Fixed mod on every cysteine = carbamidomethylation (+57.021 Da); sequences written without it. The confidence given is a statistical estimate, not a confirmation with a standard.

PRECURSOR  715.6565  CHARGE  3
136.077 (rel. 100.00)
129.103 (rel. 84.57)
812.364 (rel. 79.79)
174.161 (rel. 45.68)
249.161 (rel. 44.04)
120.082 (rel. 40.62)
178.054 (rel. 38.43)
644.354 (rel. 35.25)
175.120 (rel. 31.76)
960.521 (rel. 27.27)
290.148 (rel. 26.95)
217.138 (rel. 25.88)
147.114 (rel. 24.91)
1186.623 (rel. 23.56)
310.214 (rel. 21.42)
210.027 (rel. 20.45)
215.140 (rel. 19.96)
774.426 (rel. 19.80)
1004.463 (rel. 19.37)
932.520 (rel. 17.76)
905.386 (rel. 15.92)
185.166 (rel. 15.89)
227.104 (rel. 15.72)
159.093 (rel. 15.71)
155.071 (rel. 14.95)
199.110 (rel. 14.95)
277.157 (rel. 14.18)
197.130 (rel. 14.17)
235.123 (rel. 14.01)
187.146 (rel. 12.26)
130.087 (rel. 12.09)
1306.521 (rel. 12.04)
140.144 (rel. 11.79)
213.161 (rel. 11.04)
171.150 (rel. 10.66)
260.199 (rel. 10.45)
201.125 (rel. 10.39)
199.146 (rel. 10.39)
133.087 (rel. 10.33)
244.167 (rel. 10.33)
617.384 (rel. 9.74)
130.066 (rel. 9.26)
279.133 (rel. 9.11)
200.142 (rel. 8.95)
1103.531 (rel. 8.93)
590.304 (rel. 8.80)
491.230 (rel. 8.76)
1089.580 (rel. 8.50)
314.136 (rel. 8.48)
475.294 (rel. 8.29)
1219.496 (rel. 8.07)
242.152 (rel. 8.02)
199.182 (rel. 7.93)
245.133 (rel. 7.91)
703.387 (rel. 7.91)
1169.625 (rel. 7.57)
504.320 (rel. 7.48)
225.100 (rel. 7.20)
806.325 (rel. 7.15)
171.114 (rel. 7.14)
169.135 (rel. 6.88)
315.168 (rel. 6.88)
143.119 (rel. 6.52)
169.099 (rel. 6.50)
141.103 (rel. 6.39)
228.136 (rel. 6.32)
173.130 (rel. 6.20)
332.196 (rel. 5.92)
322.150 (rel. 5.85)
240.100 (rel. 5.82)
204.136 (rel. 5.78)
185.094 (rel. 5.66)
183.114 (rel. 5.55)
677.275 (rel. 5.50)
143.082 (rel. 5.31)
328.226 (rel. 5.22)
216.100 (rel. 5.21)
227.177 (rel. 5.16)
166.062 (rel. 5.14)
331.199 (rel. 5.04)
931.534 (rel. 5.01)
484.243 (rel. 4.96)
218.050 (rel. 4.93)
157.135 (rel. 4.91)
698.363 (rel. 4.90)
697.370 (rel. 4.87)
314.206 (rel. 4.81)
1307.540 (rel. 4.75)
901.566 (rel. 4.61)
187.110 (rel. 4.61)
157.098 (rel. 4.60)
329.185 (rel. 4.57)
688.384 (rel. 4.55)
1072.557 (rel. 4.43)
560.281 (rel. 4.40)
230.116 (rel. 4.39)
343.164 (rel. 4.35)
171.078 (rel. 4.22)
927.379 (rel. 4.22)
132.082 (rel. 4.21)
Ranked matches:
- LYLQSPHSYEDPYFDDR (high, 90%)
Chemical formula: C98H133N23O32; Theoretical neutral mass: 2143.9487 Da; Precursor error: -0.5 ppm; Explained intensity: 27%; Cleavages seen: 6 of 16; Species: Homo sapiens; Precursor neutral mass: 2143.948 Da; Order not shown by the fragments: L1-Y2, L3-H7, Y9-D11, P12-D15
Assignments:
m/z 175.12: y1
m/z 290.15: y2
m/z 812.36: y6
m/z 1219.50: y9
m/z 1306.52: y10
m/z 277.16: b2
m/z 249.16: a2
m/z 322.15: SPH internal
m/z 329.19: LQS internal
m/z 120.08: immonium F
m/z 136.08: immonium Y

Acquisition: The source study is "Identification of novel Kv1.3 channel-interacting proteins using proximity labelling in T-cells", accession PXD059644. The sample is from Homo sapiens. Proximity-labelling proteomics to find proteins interacting with the Kv1.3 potassium channel in Jurkat T cells. TurboID was fused to the N or C terminus of Kv1.3, or to a C-terminal fusion lacking the PDZ-binding motif, and stably expressed. Biotinylated proteins (streptavidin pull-down) and whole-cell proteomes were compared with untransduced control cells (n=3 per group). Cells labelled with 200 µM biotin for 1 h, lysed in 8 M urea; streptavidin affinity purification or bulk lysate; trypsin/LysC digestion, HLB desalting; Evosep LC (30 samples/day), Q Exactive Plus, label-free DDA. The sample: strain: Jurkat clone E6-1; material: cells; medium: RPMI-1640 with 10% FBS. Cleavage enzyme: trypsin. Multiply charged fragments may be listed at their singly charged m/z, since the data were charge-deconvoluted.